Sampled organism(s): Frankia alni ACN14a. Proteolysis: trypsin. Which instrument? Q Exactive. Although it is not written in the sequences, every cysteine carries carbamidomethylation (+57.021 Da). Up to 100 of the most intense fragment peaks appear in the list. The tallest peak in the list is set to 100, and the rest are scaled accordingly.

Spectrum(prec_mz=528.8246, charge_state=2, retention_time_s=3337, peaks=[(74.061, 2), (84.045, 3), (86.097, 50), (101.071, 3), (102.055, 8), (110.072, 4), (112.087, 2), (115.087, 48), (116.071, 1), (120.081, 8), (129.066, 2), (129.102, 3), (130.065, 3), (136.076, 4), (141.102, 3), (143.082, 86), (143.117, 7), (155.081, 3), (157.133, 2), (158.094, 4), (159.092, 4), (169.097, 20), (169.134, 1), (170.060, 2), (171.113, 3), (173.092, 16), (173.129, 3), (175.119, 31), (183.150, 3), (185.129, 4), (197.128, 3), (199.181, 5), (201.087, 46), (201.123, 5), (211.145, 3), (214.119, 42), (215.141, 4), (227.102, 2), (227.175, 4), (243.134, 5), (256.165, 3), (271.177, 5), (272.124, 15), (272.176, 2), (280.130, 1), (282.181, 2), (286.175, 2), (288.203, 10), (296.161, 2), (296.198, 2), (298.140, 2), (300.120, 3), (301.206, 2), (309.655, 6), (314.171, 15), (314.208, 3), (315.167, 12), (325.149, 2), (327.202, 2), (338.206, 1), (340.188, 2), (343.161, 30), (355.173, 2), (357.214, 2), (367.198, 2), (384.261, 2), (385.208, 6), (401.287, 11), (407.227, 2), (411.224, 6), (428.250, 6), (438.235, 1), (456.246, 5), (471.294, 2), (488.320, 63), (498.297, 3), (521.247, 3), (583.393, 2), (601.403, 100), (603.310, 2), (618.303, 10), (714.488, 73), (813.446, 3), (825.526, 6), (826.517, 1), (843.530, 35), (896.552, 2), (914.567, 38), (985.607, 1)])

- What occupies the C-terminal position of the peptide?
  Arginine (R)

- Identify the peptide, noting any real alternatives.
  AAAEILSLLR
Match probability: 99%

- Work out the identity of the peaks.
  imm. E-H2O: 84.045
imm. L/I: 86.097
imm. E: 102.055
imm. R-NH3: 112.087
a2: 115.087
b2: 143.082
y1-NH3: 158.094
internal AE-CO: 173.092
internal LS-CO: 173.129
y1: 175.119
internal IL-CO: 199.181
internal AE: 201.087
internal LS: 201.123
b3: 214.119
internal EI-CO: 215.141
internal IL: 227.175
internal EI: 243.134
y2-NH3: 271.177
internal AAE: 272.124
y2: 288.203
internal AEI-H2O: 296.161
internal ILS-H2O: 296.198
y5²⁺: 301.206
internal AEI: 314.171
internal ILS: 314.208
a4: 315.167
b4-H2O: 325.149
b4: 343.161
y3-NH3: 384.261
internal AAEI: 385.208
y3: 401.287
a5: 428.250
b5-H2O: 438.235
b5: 456.246
y4-NH3: 471.294
y4: 488.320
y5-H2O: 583.393
y5: 601.403
y6: 714.488
y7-H2O: 825.526
y7: 843.530
y8-H2O: 896.552
y8: 914.567
y9: 985.607

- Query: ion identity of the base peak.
  Assignment for m/z 601.403: y5, i.e. the last 5 residues (LSLLR), charge 1+.

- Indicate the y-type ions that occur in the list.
  y1, y2, y3, y4, y5, y6, y7, y8 and y9.

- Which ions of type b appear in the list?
  b2, b3, b4 and b5.

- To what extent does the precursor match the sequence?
  A theoretical m/z of 528.8242 puts the error at +0.7 ppm.